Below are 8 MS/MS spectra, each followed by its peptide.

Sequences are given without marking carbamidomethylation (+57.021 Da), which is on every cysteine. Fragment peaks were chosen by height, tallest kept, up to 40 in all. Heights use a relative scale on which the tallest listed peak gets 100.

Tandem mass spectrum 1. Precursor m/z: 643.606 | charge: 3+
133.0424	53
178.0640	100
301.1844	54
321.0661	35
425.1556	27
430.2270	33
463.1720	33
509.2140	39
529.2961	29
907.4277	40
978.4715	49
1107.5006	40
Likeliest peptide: CCAADDKEACFAVEGPK via the M+1 peak
Probability correct: 90%
Other possibilities: none close
Annotation:
- 133.0424: a1
- 301.1844: y3
- 321.0661: b2
- 430.2270: y4
- 529.2961: y5
- 907.4277: y8
- 978.4715: y9
- 1107.5006: y10

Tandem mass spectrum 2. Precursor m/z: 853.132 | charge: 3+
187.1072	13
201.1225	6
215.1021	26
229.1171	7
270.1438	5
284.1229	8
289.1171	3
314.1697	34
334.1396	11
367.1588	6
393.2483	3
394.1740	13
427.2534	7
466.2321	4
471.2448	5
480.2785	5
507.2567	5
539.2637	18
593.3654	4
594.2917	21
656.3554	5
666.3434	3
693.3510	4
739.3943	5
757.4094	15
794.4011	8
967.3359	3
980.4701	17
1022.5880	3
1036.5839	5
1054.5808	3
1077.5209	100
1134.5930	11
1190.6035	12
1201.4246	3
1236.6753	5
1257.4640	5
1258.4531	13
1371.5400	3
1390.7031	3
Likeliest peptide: DVVLTQTPLSLSVIPGETVTISCK
Probability correct: 90%
Other possibilities: none close
Annotation:
- 187.1072: a2
- 215.1021: b2
- 284.1229: internal PGE
- 314.1697: b3
- 394.1740: y3
- 427.2534: b4
- 507.2567: y4
- 656.3554: b6
- 739.3943: b7-H2O
- 757.4094: b7
- 1054.5808: b10
- 1236.6753: b12-H2O

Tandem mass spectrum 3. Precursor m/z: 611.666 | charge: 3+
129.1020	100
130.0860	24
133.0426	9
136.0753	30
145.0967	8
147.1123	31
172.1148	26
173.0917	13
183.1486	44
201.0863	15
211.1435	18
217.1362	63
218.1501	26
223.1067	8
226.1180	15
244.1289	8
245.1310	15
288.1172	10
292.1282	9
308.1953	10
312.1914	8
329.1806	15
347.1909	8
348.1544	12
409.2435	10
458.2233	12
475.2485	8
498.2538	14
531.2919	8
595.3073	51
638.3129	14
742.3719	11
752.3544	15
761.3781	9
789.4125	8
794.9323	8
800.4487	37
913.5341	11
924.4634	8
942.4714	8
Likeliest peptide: MIAEFAEKLPNTELVK
Probability correct: 90%
Other possibilities: none close
Annotation:
- 129.1020: y1-H2O
- 130.0860: y1-NH3
- 147.1123: y1
- 217.1362: a2
- 245.1310: b2
- 329.1806: internal AEK
- 348.1544: internal AEF
- 458.2233: internal NTEL
- 794.9323: y14++
- 800.4487: y7
- 913.5341: y8

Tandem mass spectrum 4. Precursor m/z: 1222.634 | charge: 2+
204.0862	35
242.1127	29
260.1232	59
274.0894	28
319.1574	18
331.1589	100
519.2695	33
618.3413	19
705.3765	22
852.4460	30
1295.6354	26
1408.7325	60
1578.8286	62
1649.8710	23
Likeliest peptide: STAAVTTYAGIITDQVFSVLSGKD
Probability correct: 90%
Other possibilities: none close
Annotation:
- 242.1127: b3-H2O
- 260.1232: b3
- 319.1574: y3
- 331.1589: b4
- 519.2695: y5
- 618.3413: y6
- 705.3765: y7
- 852.4460: y8
- 1295.6354: y12
- 1408.7325: y13
- 1578.8286: y15
- 1649.8710: y16

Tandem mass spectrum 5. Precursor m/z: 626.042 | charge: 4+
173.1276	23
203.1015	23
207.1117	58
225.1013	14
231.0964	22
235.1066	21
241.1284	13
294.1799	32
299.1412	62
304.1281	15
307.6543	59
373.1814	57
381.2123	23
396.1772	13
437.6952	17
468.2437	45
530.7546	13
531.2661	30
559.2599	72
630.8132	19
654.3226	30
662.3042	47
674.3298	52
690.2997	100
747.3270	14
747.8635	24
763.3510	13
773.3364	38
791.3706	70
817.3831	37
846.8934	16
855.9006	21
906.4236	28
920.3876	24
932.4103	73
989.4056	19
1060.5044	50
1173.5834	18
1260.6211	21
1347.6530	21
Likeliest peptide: TRDWMTESFSSLKDYWSSFK
Probability correct: 99%
Other possibilities: none close
Annotation:
- 203.1015: internal TE-CO
- 207.1117: internal SF-CO
- 231.0964: internal TE
- 235.1066: internal SF
- 241.1284: b2-NH3
- 294.1799: y2
- 373.1814: b3
- 381.2123: y3
- 396.1772: b6++
- 468.2437: y4
- 530.7546: y8++
- 531.2661: a4
- 559.2599: b4
- 630.8132: y10++
- 654.3226: y5
- 662.3042: a5
- 674.3298: y11++
- 690.2997: b5
- 747.8635: y12++
- 773.3364: b6-H2O
- 817.3831: y6
- 846.8934: y14-H2O++
- 855.9006: y14++
- 906.4236: y15++
- 920.3876: b7
- 932.4103: y7
- 989.4056: b8-H2O
- 1060.5044: y8
- 1173.5834: y9
- 1260.6211: y10
- 1347.6530: y11

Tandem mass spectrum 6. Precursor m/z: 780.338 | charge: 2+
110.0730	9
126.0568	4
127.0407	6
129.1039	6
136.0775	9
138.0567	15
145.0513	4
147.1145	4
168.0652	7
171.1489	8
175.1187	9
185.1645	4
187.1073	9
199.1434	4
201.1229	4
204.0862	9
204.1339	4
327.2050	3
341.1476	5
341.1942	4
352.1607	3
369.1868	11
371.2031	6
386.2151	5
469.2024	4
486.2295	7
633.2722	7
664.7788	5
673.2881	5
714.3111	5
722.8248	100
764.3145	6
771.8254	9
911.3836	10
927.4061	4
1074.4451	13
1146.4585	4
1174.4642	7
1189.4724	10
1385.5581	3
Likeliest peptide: DVRDYFMSCPNR
Probability correct: 99%
Other possibilities: none close
Annotation:
- 136.0775: Imm-Y
- 175.1187: y1
- 187.1073: a2
- 369.1868: y3-NH3
- 371.2031: b3
- 386.2151: y3
- 469.2024: b4-NH3
- 486.2295: b4
- 633.2722: y5
- 664.7788: y10-NH3++
- 673.2881: y10++
- 714.3111: y11-NH3++
- 722.8248: y11++
- 764.3145: y6
- 771.8254: p-NH3++
- 911.3836: y7
- 927.4061: b7
- 1074.4451: y8
- 1174.4642: b9
- 1189.4724: y9
- 1385.5581: b11

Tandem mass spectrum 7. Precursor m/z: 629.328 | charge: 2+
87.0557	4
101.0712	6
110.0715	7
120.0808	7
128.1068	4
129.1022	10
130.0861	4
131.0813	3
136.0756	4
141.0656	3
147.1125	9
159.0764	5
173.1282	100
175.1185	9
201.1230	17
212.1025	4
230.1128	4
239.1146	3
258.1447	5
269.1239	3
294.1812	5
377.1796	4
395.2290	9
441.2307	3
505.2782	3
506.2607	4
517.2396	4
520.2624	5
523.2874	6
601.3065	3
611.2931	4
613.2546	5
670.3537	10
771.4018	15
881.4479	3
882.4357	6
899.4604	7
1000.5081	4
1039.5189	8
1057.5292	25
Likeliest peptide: SIGTQTFQTFK
Probability correct: 99%
Other possibilities: none close
Annotation:
- 101.0712: Imm-Q
- 120.0808: Imm-F
- 129.1022: y1-H2O
- 130.0861: y1-NH3
- 131.0813: internal GT-CO
- 141.0656: internal GT-H2O
- 147.1125: y1
- 159.0764: internal GT
- 173.1282: a2
- 201.1230: b2
- 212.1025: internal TQ-H2O
- 230.1128: internal TQ
- 258.1447: b3
- 294.1812: y2
- 377.1796: internal QTF
- 395.2290: y3
- 441.2307: y7-H2O++
- 505.2782: y4-H2O
- 506.2607: y4-NH3
- 520.2624: y9-H2O++
- 523.2874: y4
- 670.3537: y5
- 771.4018: y6
- 881.4479: y7-H2O
- 882.4357: y7-NH3
- 899.4604: y7
- 1000.5081: y8
- 1039.5189: y9-H2O
- 1057.5292: y9

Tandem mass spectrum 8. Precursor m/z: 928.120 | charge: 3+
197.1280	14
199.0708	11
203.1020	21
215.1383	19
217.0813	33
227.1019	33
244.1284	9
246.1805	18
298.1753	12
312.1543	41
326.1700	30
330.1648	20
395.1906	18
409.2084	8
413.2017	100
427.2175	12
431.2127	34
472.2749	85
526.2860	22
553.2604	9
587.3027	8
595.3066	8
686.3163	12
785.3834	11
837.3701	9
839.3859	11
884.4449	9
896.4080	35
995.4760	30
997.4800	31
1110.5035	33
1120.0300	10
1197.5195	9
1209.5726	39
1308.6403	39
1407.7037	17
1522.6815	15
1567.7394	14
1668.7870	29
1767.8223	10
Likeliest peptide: DTLTISGTPEVTCVVVDVGHDDPEVK
Probability correct: 99%
Other possibilities: none close
Annotation:
- 197.1280: internal TL-H2O
- 199.0708: b2-H2O
- 215.1383: internal TL
- 217.0813: b2
- 227.1019: internal PE
- 246.1805: y2
- 312.1543: b3-H2O
- 326.1700: internal PEV
- 330.1648: b3
- 413.2017: b4-H2O
- 427.2175: internal TPEV
- 431.2127: b4
- 472.2749: y4
- 526.2860: b5-H2O
- 587.3027: y5
- 686.3163: internal PEVTCV
- 839.3859: y7
- 896.4080: y8
- 995.4760: y9
- 997.4800: y18++
- 1110.5035: y10
- 1120.0300: y21++
- 1209.5726: y11
- 1308.6403: y12
- 1407.7037: y13
- 1567.7394: y14
- 1668.7870: y15

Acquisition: The proteins had been digested by trypsin.